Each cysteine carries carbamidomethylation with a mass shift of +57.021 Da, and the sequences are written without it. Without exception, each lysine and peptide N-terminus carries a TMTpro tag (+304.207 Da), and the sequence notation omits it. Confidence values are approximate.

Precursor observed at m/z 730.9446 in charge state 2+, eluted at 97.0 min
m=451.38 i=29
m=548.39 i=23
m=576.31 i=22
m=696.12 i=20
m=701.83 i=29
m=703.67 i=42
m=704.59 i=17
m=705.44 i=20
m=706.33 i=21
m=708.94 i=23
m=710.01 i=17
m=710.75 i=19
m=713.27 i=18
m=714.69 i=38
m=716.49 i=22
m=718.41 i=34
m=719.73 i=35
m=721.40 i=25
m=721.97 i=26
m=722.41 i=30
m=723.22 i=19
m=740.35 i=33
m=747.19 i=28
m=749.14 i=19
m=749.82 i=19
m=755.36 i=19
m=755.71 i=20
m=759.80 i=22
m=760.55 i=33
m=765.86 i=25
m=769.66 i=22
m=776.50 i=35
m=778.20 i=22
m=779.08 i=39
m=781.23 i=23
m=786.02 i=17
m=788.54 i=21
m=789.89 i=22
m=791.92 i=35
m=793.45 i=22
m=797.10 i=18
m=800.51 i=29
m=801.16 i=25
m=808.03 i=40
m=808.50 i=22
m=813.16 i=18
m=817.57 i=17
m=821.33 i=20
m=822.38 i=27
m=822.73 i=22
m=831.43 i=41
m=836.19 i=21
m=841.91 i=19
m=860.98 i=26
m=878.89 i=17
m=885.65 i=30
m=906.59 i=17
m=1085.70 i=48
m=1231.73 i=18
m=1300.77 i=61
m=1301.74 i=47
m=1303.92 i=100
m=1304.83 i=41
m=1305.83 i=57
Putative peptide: AAEAALQTLLR
Posterior probability: 90%
Other contenders: none
PTMs: only the fixed ones
Molecular formula: C58[13C]7H114N16[15N]2O19
Monoisotopic mass: 1459.8683 Da
Precursor mass error: +4.3 ppm
Intensity explained: 13%
Cleavages seen: 4 of 10
Assigned peaks: y8 (885.65) | y10 (1085.70) | b3 (576.31) | b5 (718.41) | b6 (831.43) | a3 (548.39) | precursor-H2O 2+ (721.97)

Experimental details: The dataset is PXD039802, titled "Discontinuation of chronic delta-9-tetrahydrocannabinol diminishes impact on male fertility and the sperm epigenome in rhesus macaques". Sample: Macaca mulatta. The sample: run type: fraction series; material: seminal fluid; mixed conditions: pre-THC, moderate THC, heavy THC and post-discontinuation samples plus pooled reference. Proteolysis: trypsin. Acquired on Orbitrap Fusion. MS2 resolution: low (0.5 m/z tolerance).